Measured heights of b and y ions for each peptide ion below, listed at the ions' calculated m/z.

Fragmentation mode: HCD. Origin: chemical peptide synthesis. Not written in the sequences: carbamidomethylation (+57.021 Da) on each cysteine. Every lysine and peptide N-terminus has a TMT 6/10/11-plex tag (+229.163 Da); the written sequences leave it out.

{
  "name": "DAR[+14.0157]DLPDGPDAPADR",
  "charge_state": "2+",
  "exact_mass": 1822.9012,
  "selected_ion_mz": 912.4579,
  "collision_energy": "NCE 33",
  "peak_list": [
  {"mz": 740.363, "intensity": 10000, "label": "y14(2+)"},
  {"mz": 529.273, "intensity": 8198, "label": "y5"},
  {"mz": 798.374, "intensity": 6899, "label": "y8"},
  {"mz": 1026.542, "intensity": 5498, "label": "b7"},
  {"mz": 175.119, "intensity": 3601, "label": "y1"},
  {"mz": 1295.643, "intensity": 2900, "label": "b10"},
  {"mz": 701.378, "intensity": 1500, "label": "b4"},
  {"mz": 1123.538, "intensity": 1100, "label": "y11"},
  {"mz": 1649.797, "intensity": 800, "label": "b14"},
  {"mz": 458.236, "intensity": 700, "label": "y4"},
  {"mz": 648.325, "intensity": 600, "label": "b10(2+)"},
  {"mz": 825.402, "intensity": 600, "label": "b14(2+)"},
  {"mz": 345.197, "intensity": 500, "label": "b1"},
  {"mz": 1010.454, "intensity": 500, "label": "y10"},
  {"mz": 513.775, "intensity": 400, "label": "b7(2+)"},
  {"mz": 913.401, "intensity": 300, "label": "y9"},
  {"mz": 586.351, "intensity": 200, "label": "b3"},
  {"mz": 683.844, "intensity": 200, "label": "b11(2+)"},
  {"mz": 741.353, "intensity": 200, "label": "y7"},
  {"mz": 814.462, "intensity": 200, "label": "b5"},
  {"mz": 1238.565, "intensity": 200, "label": "y12"},
  {"mz": 1366.680, "intensity": 200, "label": "b11"},
  {"mz": 290.146, "intensity": 100, "label": "y2"},
  {"mz": 416.234, "intensity": 100, "label": "b2"},
  {"mz": 644.300, "intensity": 100, "label": "y6"},
  {"mz": 732.370, "intensity": 100, "label": "b12(2+)"},
  {"mz": 767.889, "intensity": 100, "label": "b13(2+)"},
  {"mz": 1083.563, "intensity": 100, "label": "b8"}
]
}

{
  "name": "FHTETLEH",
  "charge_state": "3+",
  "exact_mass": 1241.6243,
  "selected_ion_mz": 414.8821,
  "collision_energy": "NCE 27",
  "peak_list": [
  {"mz": 156.077, "intensity": 10000, "label": "y1"},
  {"mz": 377.239, "intensity": 5000, "label": "b1"},
  {"mz": 514.298, "intensity": 5000, "label": "b2"},
  {"mz": 423.221, "intensity": 4399, "label": "b5(2+)"},
  {"mz": 257.652, "intensity": 4099, "label": "b2(2+)"},
  {"mz": 499.251, "intensity": 3701, "label": "y4"},
  {"mz": 372.698, "intensity": 2900, "label": "b4(2+)"},
  {"mz": 308.176, "intensity": 2500, "label": "b3(2+)"},
  {"mz": 628.294, "intensity": 1700, "label": "y5"},
  {"mz": 285.119, "intensity": 1600, "label": "y2"},
  {"mz": 544.285, "intensity": 1400, "label": "b7(2+)"},
  {"mz": 479.763, "intensity": 1100, "label": "b6(2+)"},
  {"mz": 729.341, "intensity": 1000, "label": "y6"},
  {"mz": 398.203, "intensity": 800, "label": "y3"},
  {"mz": 365.174, "intensity": 500, "label": "y6(2+)"},
  {"mz": 744.388, "intensity": 500, "label": "b4"},
  {"mz": 615.345, "intensity": 300, "label": "b3"},
  {"mz": 845.435, "intensity": 300, "label": "b5"},
  {"mz": 958.520, "intensity": 200, "label": "b6"}
]
}

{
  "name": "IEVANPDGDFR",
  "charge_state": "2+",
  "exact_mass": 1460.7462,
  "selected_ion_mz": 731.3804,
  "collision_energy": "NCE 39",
  "peak_list": [
  {"mz": 322.187, "intensity": 10000, "label": "y2"},
  {"mz": 472.297, "intensity": 2700, "label": "b2"},
  {"mz": 494.236, "intensity": 2500, "label": "y4"},
  {"mz": 571.365, "intensity": 1600, "label": "b3"},
  {"mz": 756.445, "intensity": 1600, "label": "b5"},
  {"mz": 642.402, "intensity": 1500, "label": "b4"},
  {"mz": 343.254, "intensity": 1300, "label": "b1"},
  {"mz": 175.119, "intensity": 1200, "label": "y1"},
  {"mz": 1140.573, "intensity": 700, "label": "b9"},
  {"mz": 968.525, "intensity": 600, "label": "b7"},
  {"mz": 1119.506, "intensity": 500, "label": "y10"},
  {"mz": 706.315, "intensity": 400, "label": "y6"},
  {"mz": 990.464, "intensity": 400, "label": "y9"},
  {"mz": 891.396, "intensity": 300, "label": "y8"},
  {"mz": 820.358, "intensity": 200, "label": "y7"}
]
}

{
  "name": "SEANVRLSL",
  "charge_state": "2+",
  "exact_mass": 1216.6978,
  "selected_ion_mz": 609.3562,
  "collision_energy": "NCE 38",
  "peak_list": [
  {"mz": 443.751, "intensity": 10000, "label": "b6(2+)"},
  {"mz": 631.325, "intensity": 8901, "label": "b4"},
  {"mz": 446.245, "intensity": 3601, "label": "b2"},
  {"mz": 219.134, "intensity": 3501, "label": "y2"},
  {"mz": 543.809, "intensity": 3201, "label": "b8(2+)"},
  {"mz": 517.282, "intensity": 2800, "label": "b3"},
  {"mz": 730.393, "intensity": 2500, "label": "b5"},
  {"mz": 772.468, "intensity": 2200, "label": "y7"},
  {"mz": 317.202, "intensity": 2000, "label": "b1"},
  {"mz": 500.293, "intensity": 1400, "label": "b7(2+)"},
  {"mz": 901.510, "intensity": 1000, "label": "y8"},
  {"mz": 132.102, "intensity": 900, "label": "y1"},
  {"mz": 488.319, "intensity": 800, "label": "y4"},
  {"mz": 587.388, "intensity": 800, "label": "y5"},
  {"mz": 332.218, "intensity": 400, "label": "y3"},
  {"mz": 701.430, "intensity": 400, "label": "y6"}
]
}